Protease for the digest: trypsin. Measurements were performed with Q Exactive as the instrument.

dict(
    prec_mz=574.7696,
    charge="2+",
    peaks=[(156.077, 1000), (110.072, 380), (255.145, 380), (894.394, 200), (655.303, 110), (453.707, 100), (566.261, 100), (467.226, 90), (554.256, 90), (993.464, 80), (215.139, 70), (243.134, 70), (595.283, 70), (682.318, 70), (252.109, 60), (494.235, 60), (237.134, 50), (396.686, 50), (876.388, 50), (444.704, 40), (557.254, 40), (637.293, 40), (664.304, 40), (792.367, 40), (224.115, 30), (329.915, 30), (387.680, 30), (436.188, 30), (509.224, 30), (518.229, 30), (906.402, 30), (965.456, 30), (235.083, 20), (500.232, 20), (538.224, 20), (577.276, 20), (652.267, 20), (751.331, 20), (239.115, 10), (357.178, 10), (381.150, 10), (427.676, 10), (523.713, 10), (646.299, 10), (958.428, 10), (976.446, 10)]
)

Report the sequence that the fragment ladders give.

With a charge of 2+, the precursor at m/z 574.7696 amounts to 1147.525 Da as a neutral molecule.

y ladder, read from the C-terminal end, beginning with water plus a proton (19.018):
y1 156.077: +137.059 = H
y2 255.145: +99.068 = V
y4 467.226: +212.081 = a mass that would fit D + P
y5 554.256: +87.030 = S
y6 655.303: +101.047 = T
y7 792.367: +137.064 = H
y8 906.402: +114.035 = N
From the end of the y ladder to the whole peptide (MH+): 242.13 = a mass that would fit E + L/I, or K + N

b series, read from the N-terminus, starting from a proton (1.007):
b2 243.134: +242.127 = a mass that would fit E + L/I, or K + N
b3 357.178: +114.044 = N
b4 494.235: +137.057 = H
b5 595.283: +101.048 = T
b6 682.318: +87.035 = S
b8 894.394: +212.076 = a mass that would fit D + P
b9 993.464: +99.070 = V
Delta (MH+ - H2O - last b): 137.06 = H

The steps fix [242.127]NHTS[212.076]VH, where a mass stands for residues that they leave open.

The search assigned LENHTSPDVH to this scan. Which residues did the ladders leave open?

Gap 242.127 -> LE (242.127)
Gap 212.076 -> PD (212.080)
The whole peptide comes to 1147.526 Da, against 1147.525 measured.

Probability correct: 0.99
Annotation: imm H at 110.072, y1 at 156.077, a2 at 215.139, int(NH-CO) at 224.115, y2-H2O at 237.134, int(HT) at 239.115, b2 at 243.134, int(NH) at 252.109, y2 at 255.145, b3 at 357.178, int(ENH) at 381.150, y7-H2O++ at 387.680, y7++ at 396.686, y8-H2O++ at 444.704, y8++ at 453.707, y4 at 467.226, b4 at 494.235, y9-H2O++ at 509.224, y9++ at 518.229, y5 at 554.256, parent-NH3++ at 566.261, b5-H2O at 577.276, b5 at 595.283, y6-H2O at 637.293, y6 at 655.303, b6-H2O at 664.304, b6 at 682.318, y7 at 792.367, b8-H2O at 876.388, b8 at 894.394, y8 at 906.402, b9-NH3 at 976.446, b9 at 993.464